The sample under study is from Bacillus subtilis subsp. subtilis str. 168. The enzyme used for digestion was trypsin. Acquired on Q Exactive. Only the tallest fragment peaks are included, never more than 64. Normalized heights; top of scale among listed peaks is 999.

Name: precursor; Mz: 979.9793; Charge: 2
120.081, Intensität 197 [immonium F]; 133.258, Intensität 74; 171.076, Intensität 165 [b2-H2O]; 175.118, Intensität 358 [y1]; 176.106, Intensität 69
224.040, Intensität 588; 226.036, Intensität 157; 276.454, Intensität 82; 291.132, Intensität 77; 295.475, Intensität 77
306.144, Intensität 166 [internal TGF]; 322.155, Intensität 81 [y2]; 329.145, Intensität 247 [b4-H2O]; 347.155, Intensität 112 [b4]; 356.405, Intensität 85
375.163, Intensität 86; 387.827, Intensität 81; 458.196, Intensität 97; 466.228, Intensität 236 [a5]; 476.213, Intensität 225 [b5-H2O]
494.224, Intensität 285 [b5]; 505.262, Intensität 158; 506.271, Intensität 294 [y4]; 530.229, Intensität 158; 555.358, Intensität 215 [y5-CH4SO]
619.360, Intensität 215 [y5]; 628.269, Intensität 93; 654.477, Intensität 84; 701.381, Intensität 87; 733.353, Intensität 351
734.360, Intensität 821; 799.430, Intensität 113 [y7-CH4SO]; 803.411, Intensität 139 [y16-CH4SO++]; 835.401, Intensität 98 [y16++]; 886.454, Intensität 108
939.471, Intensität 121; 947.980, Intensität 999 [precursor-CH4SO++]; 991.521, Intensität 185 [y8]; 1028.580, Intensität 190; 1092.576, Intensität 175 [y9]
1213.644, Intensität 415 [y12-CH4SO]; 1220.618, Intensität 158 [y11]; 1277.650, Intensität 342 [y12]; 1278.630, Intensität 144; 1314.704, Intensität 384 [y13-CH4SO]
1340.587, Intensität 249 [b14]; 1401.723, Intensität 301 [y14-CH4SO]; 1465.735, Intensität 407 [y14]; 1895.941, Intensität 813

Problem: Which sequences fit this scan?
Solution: TSTGFSTGGATKEDIALM(+15.99)R 0.99

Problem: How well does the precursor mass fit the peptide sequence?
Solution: Calculation gives m/z 979.9780, hence an error of +1.3 ppm.

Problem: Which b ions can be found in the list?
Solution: b4, b5 and b14.